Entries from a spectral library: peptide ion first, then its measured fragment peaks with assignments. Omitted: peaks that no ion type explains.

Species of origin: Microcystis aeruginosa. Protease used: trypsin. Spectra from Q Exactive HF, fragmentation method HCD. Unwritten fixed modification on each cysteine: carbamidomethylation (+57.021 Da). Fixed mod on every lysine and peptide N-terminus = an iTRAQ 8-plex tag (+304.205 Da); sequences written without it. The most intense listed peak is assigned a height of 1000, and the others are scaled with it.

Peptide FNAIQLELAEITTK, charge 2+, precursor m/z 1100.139
637.357(1000) (b3)
566.319(727) (b2)
451.313(625) (y1)
878.501(558) (b5)
750.441(518) (b4)
452.276(482) (b1)
609.358(357) (a3)
991.574(340) (b6)
305.209(328) (whole tag)
653.407(318) (y3)
1120.623(279) (b7)
552.359(263) (y2)
424.282(138) (a1)
1433.784(107) (b10)
538.326(91) (a2)
Posterior probability: 0.99

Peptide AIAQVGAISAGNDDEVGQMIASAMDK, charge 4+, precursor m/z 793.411
688.424(1000) (b4)
915.551(859) (b7)
451.314(698) (y1)
489.329(458) (b2)
926.487(398) (y6)
566.341(378) (y2)
844.514(378) (b6)
697.380(362) (y3)
855.450(347) (y5)
560.367(323) (b3)
376.245(305) (b1)
787.493(295) (b5)
305.208(213) (whole tag)
768.417(183) (y4)
104.053(181) (imm(M))
1028.637(171) (b8)
186.087(163) (internal-GQ)
1039.566(156) (y7)
200.103(123) (internal-AQ)
101.071(118) (imm(Q))
183.113(115) (internal-IS-18)
157.097(111) (internal-VG)
1355.696(91) (y10)
285.155(91) (internal-QVG)
201.123(87) (internal-IS)
887.553(85) (a7)
Posterior probability: 0.99

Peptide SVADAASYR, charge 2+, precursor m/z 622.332
567.289(1000) (y5)
175.119(927) (y1)
677.373(281) (b4)
136.076(278) (imm(Y))
158.092(247) (y1-17)
392.241(220) (b1)
305.210(182) (whole tag)
321.155(163) (y2-17)
753.348(162) (y7)
852.420(152) (y8)
112.087(124) (imm(R-17))
Posterior probability: 0.99

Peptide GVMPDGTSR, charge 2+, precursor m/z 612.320
420.220(1000) (y4)
175.119(976) (y1)
362.230(450) (b1)
461.300(325) (b2)
305.211(317) (whole tag)
158.092(288) (y1-17)
592.341(206) (b3)
112.087(204) (imm(R-17))
433.307(173) (a2)
262.150(165) (y2)
Posterior probability: 0.99

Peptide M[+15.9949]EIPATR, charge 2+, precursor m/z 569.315
537.315(1000) (precursor-64^2+)
175.119(521) (y1)
444.257(347) (y4)
557.341(303) (y5)
427.230(231) (y4-17)
517.289(207) (b2-64)
630.375(171) (b3-64)
686.386(119) (y6)
259.139(116) (y2-17)
581.287(99) (b2)
158.092(91) (y1-17)
Posterior probability: 0.99